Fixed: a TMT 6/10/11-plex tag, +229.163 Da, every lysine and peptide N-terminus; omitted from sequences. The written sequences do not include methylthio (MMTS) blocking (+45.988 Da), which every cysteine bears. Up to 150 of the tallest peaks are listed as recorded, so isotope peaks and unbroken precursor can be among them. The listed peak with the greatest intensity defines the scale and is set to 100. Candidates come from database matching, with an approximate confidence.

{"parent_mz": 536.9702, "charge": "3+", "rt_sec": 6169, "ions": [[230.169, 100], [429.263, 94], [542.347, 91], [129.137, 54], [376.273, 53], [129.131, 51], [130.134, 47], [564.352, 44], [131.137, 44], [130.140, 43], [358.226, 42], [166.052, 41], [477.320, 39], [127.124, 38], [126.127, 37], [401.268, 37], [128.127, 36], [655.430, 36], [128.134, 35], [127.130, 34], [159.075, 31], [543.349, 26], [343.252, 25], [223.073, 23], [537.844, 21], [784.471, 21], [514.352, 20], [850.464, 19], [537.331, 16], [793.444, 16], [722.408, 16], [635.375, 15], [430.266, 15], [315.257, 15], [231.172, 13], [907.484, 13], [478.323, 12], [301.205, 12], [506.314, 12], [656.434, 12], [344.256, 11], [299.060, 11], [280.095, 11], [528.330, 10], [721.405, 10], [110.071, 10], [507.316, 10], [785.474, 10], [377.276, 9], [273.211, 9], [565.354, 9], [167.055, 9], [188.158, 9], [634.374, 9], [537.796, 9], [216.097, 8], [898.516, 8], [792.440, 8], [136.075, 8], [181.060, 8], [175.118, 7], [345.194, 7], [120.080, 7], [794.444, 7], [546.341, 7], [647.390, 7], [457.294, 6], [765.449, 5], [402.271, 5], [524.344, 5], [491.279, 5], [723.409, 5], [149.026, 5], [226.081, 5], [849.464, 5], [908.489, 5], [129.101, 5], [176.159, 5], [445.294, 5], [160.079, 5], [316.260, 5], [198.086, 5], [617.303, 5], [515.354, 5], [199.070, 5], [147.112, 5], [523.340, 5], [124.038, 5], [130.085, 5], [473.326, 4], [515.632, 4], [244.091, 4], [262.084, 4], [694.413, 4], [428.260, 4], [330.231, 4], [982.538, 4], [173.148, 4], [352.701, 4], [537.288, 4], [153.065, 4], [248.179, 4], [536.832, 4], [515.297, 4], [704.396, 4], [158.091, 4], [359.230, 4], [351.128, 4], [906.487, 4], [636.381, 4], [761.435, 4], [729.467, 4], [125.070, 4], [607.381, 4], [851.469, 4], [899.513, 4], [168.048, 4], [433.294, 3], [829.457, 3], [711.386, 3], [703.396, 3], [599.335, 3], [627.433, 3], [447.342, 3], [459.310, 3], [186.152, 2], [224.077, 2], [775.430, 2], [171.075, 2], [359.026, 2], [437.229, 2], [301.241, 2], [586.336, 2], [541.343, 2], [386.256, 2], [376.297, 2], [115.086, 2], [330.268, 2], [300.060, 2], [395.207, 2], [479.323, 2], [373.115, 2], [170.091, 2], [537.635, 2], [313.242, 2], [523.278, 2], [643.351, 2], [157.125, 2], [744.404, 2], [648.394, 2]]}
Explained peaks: reporter = 126.127; reporter = 127.124; reporter = 127.130; reporter = 128.127; reporter = 128.134; reporter = 129.131; reporter = 129.137; reporter = 130.134; reporter = 130.140; reporter = 131.137; int EN-CO = 216.097; int EN-H2O = 226.081; whole tag = 230.169; whole tag M+1 = 231.172; int EN = 244.091; int NM[Oxidation] = 262.084; a1 = 273.211; b1 = 301.205; a2 = 330.231; b2 = 358.226; b2 M+1 = 359.230; y1 = 376.273; y1 M+1 = 377.276; a3 = 401.268; a3 M+1 = 402.271; b3 = 429.263; b3 M+1 = 430.266; y2-H2O = 459.310; y2 = 477.320; y2 M+1 = 478.323; y2 M+2 = 479.323; a4 = 514.352; a4 M+1 = 515.354; b4 = 542.347; b4 M+1 = 543.349; y3-H2O = 546.341; y3 = 564.352; y3 M+1 = 565.354; a5 = 627.433; y4-CH4SO = 647.390; y4-CH4SO M+1 = 648.394; b5 = 655.430; b5 M+1 = 656.434; y4 = 711.386; y5-CH4SO = 761.435; b6 = 784.471; b6 M+1 = 785.474; b7 = 898.516; b7 M+1 = 899.513
Interpretation: AGAIIENM[Oxidation]STK [99%]
Mods: oxidation on M8
Formula: C63[13C]8H123N15[15N]2O22S
Calculated mass: 1607.8958 Da
Bonds covered: 10 of 10
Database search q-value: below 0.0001
Precursor neutral mass: 1607.889 Da
Residues whose order the peaks leave open: none

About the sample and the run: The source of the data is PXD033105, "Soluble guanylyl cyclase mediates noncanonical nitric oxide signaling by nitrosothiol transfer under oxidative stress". The study covers Mus musculus and Rattus norvegicus. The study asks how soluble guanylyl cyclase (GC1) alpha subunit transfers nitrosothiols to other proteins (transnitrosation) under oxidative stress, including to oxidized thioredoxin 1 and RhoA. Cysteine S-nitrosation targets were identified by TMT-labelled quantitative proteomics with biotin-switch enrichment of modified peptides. Proteins were digested with trypsin. Acquired on Q Exactive HF.